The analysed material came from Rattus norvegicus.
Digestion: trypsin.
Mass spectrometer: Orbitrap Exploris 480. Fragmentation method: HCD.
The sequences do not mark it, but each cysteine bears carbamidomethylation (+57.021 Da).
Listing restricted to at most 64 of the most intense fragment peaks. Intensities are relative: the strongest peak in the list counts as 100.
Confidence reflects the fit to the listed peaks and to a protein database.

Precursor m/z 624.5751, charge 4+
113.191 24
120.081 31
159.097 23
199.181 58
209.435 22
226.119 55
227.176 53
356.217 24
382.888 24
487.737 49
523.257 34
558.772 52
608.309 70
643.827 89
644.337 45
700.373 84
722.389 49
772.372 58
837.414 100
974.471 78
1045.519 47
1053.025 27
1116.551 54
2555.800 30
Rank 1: LLEVSDDPQVLAVAAHDVGEYVR (0.99)
Mods: none
Formula: C110H175N29O37
Monoisotopic mass: 2494.2704 Da
Precursor mass error: +0.4 ppm
Share of listed intensity explained: 81%
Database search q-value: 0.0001
From protein: V-type proton ATPase subunit H (Atp6v1h, A0A8I5ZWI2)
Taxon: Rattus norvegicus
Fragment assignments: {"837.41": "y_7", "643.83": "y_12(2+)", "700.37": "y_13(2+)", "974.47": "y_8", "608.31": "y_11(2+)", "199.18": "a_2", "772.37": "b_7", "226.12": "int. PQ", "1116.55": "y_10", "227.18": "b_2", "558.77": "y_10(2+)", "487.74": "y_8(2+)", "722.39": "y_6", "1045.52": "y_9", "523.26": "y_9(2+)", "356.22": "b_3"}